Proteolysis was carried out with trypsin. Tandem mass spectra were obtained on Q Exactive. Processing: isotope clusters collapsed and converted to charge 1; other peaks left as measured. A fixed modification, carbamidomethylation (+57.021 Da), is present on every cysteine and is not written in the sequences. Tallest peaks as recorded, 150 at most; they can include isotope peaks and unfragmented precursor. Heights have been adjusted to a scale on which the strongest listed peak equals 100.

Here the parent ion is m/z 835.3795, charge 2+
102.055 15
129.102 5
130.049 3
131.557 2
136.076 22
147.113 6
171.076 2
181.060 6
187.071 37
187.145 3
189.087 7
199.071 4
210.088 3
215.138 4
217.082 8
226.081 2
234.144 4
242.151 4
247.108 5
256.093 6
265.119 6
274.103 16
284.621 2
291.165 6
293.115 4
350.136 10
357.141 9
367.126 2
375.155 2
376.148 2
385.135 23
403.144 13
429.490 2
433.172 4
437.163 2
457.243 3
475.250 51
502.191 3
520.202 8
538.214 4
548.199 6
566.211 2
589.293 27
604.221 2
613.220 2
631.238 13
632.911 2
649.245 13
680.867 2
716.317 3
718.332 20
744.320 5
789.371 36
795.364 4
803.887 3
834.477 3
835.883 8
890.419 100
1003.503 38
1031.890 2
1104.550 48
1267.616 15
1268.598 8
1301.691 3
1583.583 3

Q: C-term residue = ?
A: Lysine, K.

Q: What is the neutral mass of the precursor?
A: Computed: 1668.744 Da. Method: (m/z − 1.00728) × 2.

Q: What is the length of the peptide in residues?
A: Its length is 16 residues.

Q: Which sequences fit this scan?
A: ESGEYTITAENPSGSK
Confidence: very strong, 99%
Lower-ranked matches: none

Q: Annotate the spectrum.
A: 147.11 = y1+ | 234.14 = y2+ | 291.17 = y3+ | 475.25 = y5+ | 589.29 = y6+ | 718.33 = y7+ | 789.37 = y8+ | 890.42 = y9+ | 1003.50 = y10+ | 1104.55 = y11+ | 1267.62 = y12+ | 217.08 = b2+ | 274.10 = b3+ | 403.14 = b4+ | 566.21 = b5+ | 129.10 = y1-H2O+ | 457.24 = y5-H2O+ | 199.07 = b2-H2O+ | 256.09 = b3-H2O+ | 385.14 = b4-H2O+ | 548.20 = b5-H2O+ | 649.25 = b6-H2O+ | 102.06 = a1+ | 189.09 = a2+ | 538.21 = a5+ | 187.07 = int. GE | 187.15 = int. TI-CO | 215.14 = int. TI | 247.11 = int. YT-H2O | 265.12 = int. YT | 293.12 = int. EY | 350.14 = int. GEY | 437.16 = int. SGEY | 136.08 = immonium Y

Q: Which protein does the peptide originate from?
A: Titin isoform X1 (ttn.2, A0AC58GHF7), residues 18059 to 18074.

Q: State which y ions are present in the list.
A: y1, y2, y3, y5, y6, y7, y8, y9, y10, y11 and y12.

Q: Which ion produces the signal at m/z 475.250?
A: That peak, m/z 475.250, is y5+: the last 5 residues (PSGSK), charge 1+.